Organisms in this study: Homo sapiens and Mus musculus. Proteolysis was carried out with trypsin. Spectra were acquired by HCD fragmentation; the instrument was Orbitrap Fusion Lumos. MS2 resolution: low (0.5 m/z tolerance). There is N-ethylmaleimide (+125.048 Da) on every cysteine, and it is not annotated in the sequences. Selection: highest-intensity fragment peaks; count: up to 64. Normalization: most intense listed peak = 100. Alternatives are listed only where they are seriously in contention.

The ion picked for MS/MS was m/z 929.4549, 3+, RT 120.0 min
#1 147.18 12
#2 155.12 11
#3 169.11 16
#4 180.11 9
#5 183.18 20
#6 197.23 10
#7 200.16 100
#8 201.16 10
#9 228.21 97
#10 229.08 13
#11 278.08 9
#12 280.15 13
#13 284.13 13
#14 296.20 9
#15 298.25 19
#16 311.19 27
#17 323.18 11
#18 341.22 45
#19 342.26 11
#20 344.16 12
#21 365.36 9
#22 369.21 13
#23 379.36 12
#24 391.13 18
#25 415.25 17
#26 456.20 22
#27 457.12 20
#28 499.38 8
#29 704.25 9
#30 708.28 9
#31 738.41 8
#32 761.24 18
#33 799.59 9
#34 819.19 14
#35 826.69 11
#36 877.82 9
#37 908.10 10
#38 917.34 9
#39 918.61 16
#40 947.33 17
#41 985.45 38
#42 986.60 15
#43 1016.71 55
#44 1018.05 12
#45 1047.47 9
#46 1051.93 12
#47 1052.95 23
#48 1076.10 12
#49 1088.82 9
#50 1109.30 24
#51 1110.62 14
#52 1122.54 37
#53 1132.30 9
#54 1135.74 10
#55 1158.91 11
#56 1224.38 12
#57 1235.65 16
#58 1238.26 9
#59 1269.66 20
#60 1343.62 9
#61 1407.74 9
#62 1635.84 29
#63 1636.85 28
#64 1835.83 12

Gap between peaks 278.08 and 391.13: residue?
For a gap of 113.05, the match is leucine or isoleucine (L/I), with residue mass 113.08.

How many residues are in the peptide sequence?
24 amino acid residues.

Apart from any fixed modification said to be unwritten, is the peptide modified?
No reportable modification.

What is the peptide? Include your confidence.
NLLDIDAPVTVCGDIHGQFFDLMK
Estimated probability: 99%

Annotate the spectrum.
147.18 is y1 | 200.16 is a2 | 228.21 is b2 | 278.08 is y2 | 323.18 is b3-H2O | 341.22 is b3 | 391.13 is y3 | 456.20 is b4 | 704.25 is y12^2 | 738.41 is b7-NH3 | 918.61 is y15^2 | 985.45 is y8 | 986.60 is y8 M+1 | 1016.71 is y17^2 | 1051.93 is y18^2 | 1122.54 is y9 | 1132.30 is b20-H2O^2 | 1235.65 is y10 | 1407.74 is y12 | 1635.84 is y13 | 1636.85 is y13 M+1 | 1835.83 is y15